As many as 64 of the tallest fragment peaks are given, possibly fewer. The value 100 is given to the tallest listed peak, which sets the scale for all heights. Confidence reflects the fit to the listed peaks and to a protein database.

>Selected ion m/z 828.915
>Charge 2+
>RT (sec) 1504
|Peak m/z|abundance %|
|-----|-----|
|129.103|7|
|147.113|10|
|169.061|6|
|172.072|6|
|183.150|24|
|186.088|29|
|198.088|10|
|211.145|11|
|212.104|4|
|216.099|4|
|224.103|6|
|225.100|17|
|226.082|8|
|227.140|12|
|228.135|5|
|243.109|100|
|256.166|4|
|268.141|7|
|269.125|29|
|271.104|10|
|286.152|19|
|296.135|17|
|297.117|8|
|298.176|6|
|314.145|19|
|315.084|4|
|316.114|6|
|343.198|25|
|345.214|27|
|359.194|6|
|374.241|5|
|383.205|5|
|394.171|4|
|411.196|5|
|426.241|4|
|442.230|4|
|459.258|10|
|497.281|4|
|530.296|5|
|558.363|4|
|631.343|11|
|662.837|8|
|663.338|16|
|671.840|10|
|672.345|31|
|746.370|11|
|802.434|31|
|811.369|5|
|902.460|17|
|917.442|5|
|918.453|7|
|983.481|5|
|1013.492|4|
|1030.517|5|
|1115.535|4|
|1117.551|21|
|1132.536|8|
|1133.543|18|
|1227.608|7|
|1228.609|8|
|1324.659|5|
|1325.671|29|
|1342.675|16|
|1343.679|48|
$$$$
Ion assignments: {"y1": 147.113, "y3": 345.214, "y4": 459.258, "y5": 530.296, "y6": 631.343, "y7": 746.370, "y9": 902.460, "y10": 1030.517, "y11": 1117.551, "y13": 1343.679, "y13++": 672.345, "b2": 186.088, "b3": 243.109, "b4": 314.145, "y1-H2O": 129.103, "y4-NH3": 442.230, "y10-NH3": 1013.492, "y13-H2O": 1325.671, "y13-H2O++": 663.338, "b2-NH3": 169.061, "b3-H2O": 225.100, "b3-NH3": 226.082, "b4-H2O": 296.135, "b4-NH3": 297.117, "a4": 286.152, "int(NG)": 172.072, "int(SQ-H2O)": 198.088, "int(NP)": 212.104, "int(SQ)": 216.099, "int(P[Oxidation]I)": 227.140, "int(AP[Oxidation]I)": 298.176}
Putative peptide: ANGAP[Oxidation]ISQGVDTANPTK
ID confidence: 50%
Not ruled out: other, 50%
Observed mass: 1655.815 Da

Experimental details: The material is from Homo sapiens. The proteins were cleaved with trypsin. Note that the data were acquired on Q Exactive with HCD fragmentation.